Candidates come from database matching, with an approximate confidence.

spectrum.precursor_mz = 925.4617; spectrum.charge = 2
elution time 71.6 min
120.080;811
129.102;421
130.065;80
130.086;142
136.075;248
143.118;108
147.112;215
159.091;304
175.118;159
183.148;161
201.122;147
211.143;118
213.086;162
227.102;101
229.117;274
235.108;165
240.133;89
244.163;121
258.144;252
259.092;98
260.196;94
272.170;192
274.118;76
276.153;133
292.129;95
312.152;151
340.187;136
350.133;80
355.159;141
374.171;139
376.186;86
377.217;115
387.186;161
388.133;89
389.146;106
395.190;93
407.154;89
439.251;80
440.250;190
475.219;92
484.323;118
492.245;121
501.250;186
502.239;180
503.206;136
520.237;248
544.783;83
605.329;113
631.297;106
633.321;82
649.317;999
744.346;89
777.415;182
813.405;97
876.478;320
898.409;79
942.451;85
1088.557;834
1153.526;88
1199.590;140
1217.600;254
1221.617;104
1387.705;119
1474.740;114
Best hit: LDFSGIEPDVKPFEEK (99%)
Elemental formula: C85H128N18O28
Calculated mass: 1848.9145 Da
Precursor error: -3.1 ppm
Matched intensity: 69%
Protein match: Dedicator of cytokinesis protein 11 (Dock11, A2AF47)
Position in protein: 347-362
Organism: Mus musculus
Order not fixed by the main ion series: L1-D2, P8-D9, P12-E14
Annotated peaks:
147.11: y(1) +K
276.15: y(2) +E
649.32: y(5) +PFE
777.42: y(6) +K
876.48: y(7) +V
1088.56: y(9) +PD
544.78: y(9)++
1217.60: y(10) +E
1387.71: y(12) +GI
1474.74: y(13) +S
229.12: b(2) +LD
376.19: b(3) +F
520.24: b(5) +SG
633.32: b(6) +I
129.10: y(1)-H2O
130.09: y(1)-NH3
258.14: y(2)-H2O
387.19: y(3)-H2O
1199.59: y(10)-H2O
744.35: b(7)-H2O
201.12: a(2)
492.25: a(5)
605.33: a(6)
213.09: internal-PD
227.10: internal-EP
235.11: internal-FS
259.09: internal-EE
274.12: internal-FSG-H2O
292.13: internal-FSG
312.15: internal-PDV
340.19: internal-IEP
350.13: internal-DFS
374.17: internal-PFE
407.15: internal-DFSG
440.25: internal-PDVK
120.08: F immonium

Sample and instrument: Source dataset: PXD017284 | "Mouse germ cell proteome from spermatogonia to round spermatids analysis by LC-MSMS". Origin (species): Mus musculus. Conditions of this sample: material: male germ cells; fraction: fraction 1. For digestion, trypsin was used. Setup: Q Exactive HF, HCD.